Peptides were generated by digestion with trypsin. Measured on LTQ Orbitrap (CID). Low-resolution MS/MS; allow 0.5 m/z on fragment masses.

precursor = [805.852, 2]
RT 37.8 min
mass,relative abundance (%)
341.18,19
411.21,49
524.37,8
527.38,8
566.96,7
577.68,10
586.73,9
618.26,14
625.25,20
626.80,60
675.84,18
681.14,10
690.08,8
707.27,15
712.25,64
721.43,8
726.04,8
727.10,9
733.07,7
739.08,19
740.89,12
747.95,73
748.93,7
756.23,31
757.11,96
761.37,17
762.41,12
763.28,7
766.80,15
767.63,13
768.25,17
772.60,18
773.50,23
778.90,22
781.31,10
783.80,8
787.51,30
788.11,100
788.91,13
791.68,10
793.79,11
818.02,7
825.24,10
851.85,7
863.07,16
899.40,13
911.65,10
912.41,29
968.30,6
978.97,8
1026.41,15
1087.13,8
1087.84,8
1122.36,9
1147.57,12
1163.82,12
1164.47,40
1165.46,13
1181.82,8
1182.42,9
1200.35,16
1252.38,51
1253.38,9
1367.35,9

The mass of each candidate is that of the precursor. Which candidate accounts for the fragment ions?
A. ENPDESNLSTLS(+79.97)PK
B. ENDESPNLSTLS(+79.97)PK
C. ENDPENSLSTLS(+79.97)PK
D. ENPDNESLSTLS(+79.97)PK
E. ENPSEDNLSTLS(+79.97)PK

ENDPENSLSTLS(+79.97)PK, candidate C.

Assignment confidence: secure, 99%
Fragment assignments:
- 411.21: y3
- 527.38: y5-H3PO4
- 625.25: y5
- 626.80: y11 2+
- 681.14: b6-H2O
- 712.25: y6
- 757.11: prec-H3PO4 2+
- 768.25: b7-H2O
- 825.24: y7
- 899.40: b8
- 912.41: y8
- 968.30: b9-H2O
- 1026.41: y9
- 1182.42: b11-H2O
- 1200.35: b11
- 1252.38: y11
- 1253.38: y11 isotope
- 1367.35: b12 or y12